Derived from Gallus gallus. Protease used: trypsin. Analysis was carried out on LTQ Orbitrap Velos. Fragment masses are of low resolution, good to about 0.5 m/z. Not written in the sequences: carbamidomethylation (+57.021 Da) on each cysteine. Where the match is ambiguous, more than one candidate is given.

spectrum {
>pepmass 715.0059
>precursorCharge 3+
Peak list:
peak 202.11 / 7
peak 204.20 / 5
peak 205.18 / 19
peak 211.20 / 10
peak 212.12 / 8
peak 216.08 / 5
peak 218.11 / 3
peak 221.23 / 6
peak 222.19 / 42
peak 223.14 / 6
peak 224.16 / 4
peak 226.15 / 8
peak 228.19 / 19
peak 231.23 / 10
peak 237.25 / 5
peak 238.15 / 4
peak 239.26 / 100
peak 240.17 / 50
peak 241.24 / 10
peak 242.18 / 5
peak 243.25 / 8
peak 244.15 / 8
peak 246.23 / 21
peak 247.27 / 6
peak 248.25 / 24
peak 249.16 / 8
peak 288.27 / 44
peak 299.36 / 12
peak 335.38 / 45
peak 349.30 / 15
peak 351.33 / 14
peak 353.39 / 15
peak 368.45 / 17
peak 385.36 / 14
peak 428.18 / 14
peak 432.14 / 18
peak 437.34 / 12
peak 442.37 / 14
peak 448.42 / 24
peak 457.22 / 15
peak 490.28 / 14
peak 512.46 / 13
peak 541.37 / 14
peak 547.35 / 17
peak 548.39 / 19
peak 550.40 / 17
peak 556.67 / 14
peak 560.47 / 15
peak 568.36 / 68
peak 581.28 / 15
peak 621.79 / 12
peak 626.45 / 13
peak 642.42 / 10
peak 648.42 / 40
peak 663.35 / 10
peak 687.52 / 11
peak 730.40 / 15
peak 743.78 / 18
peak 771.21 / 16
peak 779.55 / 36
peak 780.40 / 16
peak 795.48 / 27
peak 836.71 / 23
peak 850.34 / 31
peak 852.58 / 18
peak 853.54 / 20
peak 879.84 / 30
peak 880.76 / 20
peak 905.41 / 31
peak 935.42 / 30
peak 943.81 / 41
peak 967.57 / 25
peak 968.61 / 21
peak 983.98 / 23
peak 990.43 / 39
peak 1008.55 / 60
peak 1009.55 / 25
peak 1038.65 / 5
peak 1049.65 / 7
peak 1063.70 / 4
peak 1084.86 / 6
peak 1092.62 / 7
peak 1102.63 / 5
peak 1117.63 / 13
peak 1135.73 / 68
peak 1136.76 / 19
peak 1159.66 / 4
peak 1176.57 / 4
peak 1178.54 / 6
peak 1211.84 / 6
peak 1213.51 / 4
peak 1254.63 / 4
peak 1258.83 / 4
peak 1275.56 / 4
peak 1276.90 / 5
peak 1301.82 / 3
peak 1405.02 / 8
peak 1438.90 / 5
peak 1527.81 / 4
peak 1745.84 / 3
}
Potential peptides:
* SASADSTTEGTPADGFTVLSTK 99%
Formula: C89H143N23O38
Calculated monoisotopic mass: 2141.9964 Da
Mass error: -0.3 ppm
Bonds covered: 13 of 21
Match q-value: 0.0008
Measured neutral mass: 2141.996 Da
Order not fixed by the main ion series: S1-S3, A4-D5, S6-E9, G10-T11, T21-K22
Peak identities: 248.25: y2, 335.38: y3, 448.42: y4, 547.35: y5, 648.42: y6, 795.48: y7, 852.58: y8, 967.57: y9, 1038.65: y10, 1135.73: y11, 568.36: y11++, 246.23: b3, 432.14: b5, 850.34: b9, 1008.55: b11, 1176.57: b13, 905.41: b19++, 231.23: y2-NH3, 228.19: b3-H2O, 1009.55: b11 M+1, 1136.76: y11 M+1